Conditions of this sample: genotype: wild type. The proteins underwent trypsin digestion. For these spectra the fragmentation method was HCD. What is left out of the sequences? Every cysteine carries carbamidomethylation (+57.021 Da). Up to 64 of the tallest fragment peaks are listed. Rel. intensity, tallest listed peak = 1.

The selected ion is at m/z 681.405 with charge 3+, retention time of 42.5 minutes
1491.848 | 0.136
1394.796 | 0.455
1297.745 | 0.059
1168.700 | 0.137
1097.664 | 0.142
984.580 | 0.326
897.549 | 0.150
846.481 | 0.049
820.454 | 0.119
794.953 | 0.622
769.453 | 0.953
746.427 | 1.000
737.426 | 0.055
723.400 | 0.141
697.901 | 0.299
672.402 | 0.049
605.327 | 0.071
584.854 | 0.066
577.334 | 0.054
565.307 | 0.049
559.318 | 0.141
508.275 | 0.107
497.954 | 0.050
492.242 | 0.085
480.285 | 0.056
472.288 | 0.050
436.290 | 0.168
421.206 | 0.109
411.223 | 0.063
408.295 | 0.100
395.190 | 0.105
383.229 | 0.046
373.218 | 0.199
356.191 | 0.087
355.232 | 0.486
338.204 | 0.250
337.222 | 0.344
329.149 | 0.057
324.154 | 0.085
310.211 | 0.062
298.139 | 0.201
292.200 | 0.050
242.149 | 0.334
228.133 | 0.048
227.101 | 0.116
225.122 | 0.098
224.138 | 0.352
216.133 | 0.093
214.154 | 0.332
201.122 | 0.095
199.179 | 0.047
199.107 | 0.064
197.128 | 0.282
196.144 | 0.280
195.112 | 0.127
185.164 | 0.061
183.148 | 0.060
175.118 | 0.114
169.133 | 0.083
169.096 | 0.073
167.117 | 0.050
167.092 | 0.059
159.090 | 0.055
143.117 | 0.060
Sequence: QLLVPPPEALSKPLSVPTR (almost certain)
PTMs: none
Bond coverage: 16 of 18
Observed mass: 2041.193 Da
Residues the ladder does not order: Q1-L2, P17-T18
Interpreted peaks: y(1)+ 175.118, y(3)+ 373.218, y(4)+ 472.288, y(5)+ 559.318, y(6)+ 672.402, y(7)+ 769.453, y(8)+ 897.549, y(9)+ 984.580, y(10)+ 1097.664, y(11)+ 1168.700, y(11)++ 584.854, y(12)+ 1297.745, y(13)+ 1394.796, y(13)++ 697.901, y(14)+ 1491.848, y(14)++ 746.427, y(15)++ 794.953, b(2)+ 242.149, b(3)+ 355.232, y(3)-NH3+ 356.191, y(4)-NH3++ 228.133, y(14)-H2O++ 737.426, b(2)-H2O+ 224.138, b(2)-NH3+ 225.122, b(3)-H2O+ 337.222, b(3)-NH3+ 338.204, b(4)-H2O+ 436.290, a(2)+ 214.154, internal PP-CO 167.117, internal VP-CO 169.133, internal PP 195.112, internal VP 197.128, internal PT 199.107, internal LS 201.122, internal SK 216.133, internal PE 227.101, internal PEA 298.139, internal LVP 310.211, internal PPE 324.154, internal PPEA 395.190, internal PEAL 411.223, internal PPPE 421.206, internal PPPEA 492.242, internal PPEAL 508.275, internal PPPEAL 605.327